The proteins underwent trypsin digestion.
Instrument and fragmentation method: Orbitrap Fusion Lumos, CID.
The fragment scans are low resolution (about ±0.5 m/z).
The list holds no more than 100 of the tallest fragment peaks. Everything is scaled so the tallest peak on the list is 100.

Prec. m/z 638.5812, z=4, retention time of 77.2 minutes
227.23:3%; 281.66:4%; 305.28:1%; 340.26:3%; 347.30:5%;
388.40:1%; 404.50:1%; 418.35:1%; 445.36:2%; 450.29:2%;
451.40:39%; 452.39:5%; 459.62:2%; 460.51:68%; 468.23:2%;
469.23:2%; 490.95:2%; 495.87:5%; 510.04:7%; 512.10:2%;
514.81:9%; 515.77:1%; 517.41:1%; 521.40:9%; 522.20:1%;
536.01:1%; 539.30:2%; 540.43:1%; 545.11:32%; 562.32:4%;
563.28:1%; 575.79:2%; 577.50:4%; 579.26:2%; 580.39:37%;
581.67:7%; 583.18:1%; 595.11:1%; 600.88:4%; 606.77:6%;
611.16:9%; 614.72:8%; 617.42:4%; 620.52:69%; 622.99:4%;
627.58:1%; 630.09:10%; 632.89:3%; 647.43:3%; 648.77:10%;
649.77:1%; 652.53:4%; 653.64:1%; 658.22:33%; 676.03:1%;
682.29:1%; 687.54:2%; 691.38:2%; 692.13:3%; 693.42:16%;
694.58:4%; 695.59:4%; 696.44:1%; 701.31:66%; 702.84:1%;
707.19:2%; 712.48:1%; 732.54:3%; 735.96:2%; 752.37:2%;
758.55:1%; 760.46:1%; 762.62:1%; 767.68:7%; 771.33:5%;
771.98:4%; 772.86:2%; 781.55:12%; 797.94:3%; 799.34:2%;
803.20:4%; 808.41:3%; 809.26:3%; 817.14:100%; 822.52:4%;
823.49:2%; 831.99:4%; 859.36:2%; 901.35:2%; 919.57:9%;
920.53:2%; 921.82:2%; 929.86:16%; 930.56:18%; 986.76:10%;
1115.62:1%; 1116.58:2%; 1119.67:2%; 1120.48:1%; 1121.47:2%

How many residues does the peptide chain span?
15 residues in total.

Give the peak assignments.
- y1 +K[TMTpro], 451.40
- y2 +E, 580.39
- y3 +I, 693.42
- y3++, 347.30
- y4 +E, 822.52
- y5 +P, 919.57
- y5++, 460.51
- y6++ +A, 495.87
- y10++, 767.68
- y11++ +E, 831.99
- b4++, 445.36
- b9++, 781.55
- b9+++, 521.40
- b10++ +A, 817.14
- b10+++, 545.11
- b12++ +PE, 929.86
- b12+++, 620.52
- b13++ +I, 986.76
- b13+++, 658.22
- b8++ or b14+++, 701.31
- y3 M+1, 694.58
- y4 M+1, 823.49
- y5 M+1, 920.53

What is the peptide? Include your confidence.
{"[TMTpro]-FWNHEFVHC[Carbamidomethyl]APEIEK[TMTpro]": "99%"}